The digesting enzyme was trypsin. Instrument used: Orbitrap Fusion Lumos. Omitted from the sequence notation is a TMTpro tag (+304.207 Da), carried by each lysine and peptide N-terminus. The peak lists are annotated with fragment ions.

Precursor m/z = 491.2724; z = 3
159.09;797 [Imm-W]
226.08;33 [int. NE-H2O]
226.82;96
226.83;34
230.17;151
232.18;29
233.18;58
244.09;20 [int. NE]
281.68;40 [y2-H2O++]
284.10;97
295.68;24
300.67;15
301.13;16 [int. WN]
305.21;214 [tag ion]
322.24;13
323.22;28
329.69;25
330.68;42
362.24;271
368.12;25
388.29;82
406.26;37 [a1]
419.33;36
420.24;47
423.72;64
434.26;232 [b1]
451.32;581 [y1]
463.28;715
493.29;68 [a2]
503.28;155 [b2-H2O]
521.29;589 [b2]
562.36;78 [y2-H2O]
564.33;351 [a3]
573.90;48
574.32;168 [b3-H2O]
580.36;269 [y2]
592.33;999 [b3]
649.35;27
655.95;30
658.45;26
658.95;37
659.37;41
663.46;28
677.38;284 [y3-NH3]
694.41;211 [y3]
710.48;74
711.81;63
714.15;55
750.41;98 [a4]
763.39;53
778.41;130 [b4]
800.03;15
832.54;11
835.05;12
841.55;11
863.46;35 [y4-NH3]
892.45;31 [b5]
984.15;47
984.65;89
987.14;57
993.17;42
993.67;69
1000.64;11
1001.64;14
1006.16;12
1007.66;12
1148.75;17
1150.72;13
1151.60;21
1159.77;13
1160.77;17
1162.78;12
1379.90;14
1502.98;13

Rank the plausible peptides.
ESAWNEK
Confidence: confident, 99%

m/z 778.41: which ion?
The ion observed at m/z 778.41 is b4. It represents the first 4 residues (ESAW), charge 1+.

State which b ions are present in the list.
b1, b2, b3, b4 and b5.